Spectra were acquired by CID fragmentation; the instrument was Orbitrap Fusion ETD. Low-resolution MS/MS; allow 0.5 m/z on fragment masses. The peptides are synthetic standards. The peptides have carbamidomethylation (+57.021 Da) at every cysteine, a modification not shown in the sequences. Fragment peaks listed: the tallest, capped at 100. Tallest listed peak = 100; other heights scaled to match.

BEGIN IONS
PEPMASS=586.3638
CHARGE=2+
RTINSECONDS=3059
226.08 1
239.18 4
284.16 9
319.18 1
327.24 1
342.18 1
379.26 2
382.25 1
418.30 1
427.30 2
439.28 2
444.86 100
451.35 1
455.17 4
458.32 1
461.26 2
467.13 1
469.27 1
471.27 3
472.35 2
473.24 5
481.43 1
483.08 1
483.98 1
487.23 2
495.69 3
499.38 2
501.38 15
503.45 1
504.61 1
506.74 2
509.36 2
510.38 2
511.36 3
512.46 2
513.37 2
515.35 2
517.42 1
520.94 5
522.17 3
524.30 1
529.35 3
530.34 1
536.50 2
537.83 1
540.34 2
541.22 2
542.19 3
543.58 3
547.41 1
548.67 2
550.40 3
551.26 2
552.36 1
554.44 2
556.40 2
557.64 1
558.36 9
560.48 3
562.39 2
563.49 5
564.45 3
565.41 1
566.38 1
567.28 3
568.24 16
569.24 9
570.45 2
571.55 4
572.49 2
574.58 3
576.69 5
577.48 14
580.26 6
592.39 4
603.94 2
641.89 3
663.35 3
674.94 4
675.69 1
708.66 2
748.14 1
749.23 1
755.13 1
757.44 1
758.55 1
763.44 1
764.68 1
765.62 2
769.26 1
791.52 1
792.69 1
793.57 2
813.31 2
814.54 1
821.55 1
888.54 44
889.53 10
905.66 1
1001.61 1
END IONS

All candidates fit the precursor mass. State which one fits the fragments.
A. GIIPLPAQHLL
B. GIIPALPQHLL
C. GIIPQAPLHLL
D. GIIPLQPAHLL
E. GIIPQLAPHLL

Candidate C, GIIPQAPLHLL. The b and y ion matches total 10 for A, 11 for B, 14 for C, 10 for D and 12 for E.

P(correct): 0.99
Fragment matches: y5 at 592.39, y6 at 663.35, y8 at 888.54, y8^2+ at 444.86, y9^2+ at 501.38, b3 at 284.16, b6 at 580.26, parent-H2O^2+ at 577.48, y8 13C at 889.53